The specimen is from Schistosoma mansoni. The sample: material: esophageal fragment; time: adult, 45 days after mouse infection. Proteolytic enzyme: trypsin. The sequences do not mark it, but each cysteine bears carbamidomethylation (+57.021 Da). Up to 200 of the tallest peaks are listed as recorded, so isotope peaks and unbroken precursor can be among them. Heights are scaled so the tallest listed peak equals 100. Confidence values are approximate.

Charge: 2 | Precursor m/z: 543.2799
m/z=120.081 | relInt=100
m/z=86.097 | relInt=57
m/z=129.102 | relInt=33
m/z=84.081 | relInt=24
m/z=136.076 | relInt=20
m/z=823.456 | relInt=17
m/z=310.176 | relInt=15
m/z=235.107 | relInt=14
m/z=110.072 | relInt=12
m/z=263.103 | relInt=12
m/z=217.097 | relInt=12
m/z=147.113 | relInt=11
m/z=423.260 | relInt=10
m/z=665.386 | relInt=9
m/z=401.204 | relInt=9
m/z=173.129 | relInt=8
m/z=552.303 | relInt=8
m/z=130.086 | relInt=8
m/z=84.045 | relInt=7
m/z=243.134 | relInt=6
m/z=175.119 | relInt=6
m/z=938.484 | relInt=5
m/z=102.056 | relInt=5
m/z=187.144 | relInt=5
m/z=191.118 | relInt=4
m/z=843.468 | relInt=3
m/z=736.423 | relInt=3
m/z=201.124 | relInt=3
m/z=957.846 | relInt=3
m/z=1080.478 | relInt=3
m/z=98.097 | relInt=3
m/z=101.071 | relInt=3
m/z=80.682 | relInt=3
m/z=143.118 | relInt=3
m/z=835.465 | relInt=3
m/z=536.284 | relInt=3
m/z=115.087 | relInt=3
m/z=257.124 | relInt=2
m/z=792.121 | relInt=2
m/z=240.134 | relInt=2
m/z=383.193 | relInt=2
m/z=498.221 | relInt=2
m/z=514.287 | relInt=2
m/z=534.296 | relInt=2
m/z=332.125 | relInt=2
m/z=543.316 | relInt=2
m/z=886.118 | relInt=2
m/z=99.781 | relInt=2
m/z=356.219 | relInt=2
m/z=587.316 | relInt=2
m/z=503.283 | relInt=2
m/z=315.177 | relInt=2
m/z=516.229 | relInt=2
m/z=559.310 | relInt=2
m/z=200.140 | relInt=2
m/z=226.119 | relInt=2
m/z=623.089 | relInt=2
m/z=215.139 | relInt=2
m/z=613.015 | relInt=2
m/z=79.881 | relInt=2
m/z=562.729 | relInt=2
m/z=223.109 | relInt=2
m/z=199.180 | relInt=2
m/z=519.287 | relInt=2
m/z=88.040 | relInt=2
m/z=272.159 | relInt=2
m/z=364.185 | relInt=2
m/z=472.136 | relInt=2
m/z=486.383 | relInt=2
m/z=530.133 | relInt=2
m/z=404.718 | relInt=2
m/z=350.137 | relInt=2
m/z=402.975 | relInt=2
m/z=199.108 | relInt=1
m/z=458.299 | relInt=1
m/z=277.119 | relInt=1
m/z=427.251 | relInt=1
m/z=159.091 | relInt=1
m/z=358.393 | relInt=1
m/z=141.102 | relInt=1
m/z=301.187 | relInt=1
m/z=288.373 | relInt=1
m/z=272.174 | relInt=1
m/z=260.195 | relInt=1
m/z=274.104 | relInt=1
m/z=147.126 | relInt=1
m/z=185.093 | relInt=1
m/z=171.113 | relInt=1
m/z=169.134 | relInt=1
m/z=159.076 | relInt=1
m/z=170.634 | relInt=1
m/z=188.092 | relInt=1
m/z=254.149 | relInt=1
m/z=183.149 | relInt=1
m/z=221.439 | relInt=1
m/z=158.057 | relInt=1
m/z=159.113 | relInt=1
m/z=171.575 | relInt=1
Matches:
1. FDSAIELYK	very strong, 99%
Molecular formula: C51H76N10O16 | Theoretical neutral mass: 1084.5441 Da | Backbone bonds with an ion: 8 of 8 | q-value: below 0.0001 | Residues whose order the peaks leave open: none
What each peak is:
147.113	y1
310.176	y2
423.260	y3
552.303	y4
665.386	y5
736.423	y6
823.456	y7
938.484	y8
263.103	b2
350.137	b3
129.102	y1-H2O
130.086	y1-NH3
534.296	y4-H2O
332.125	b3-H2O
235.107	a2
159.076	internal-SA
215.139	internal-IE-CO
243.134	internal-IE
254.149	internal-SAI-H2O
272.159	internal-SAI
274.104	internal-DSA
356.219	internal-IEL
401.204	internal-SAIE
84.045	imm. E-H2O
84.081	imm. K-NH3
86.097	imm. L/I
88.040	imm. D
102.056	imm. E
120.081	imm. F
136.076	imm. Y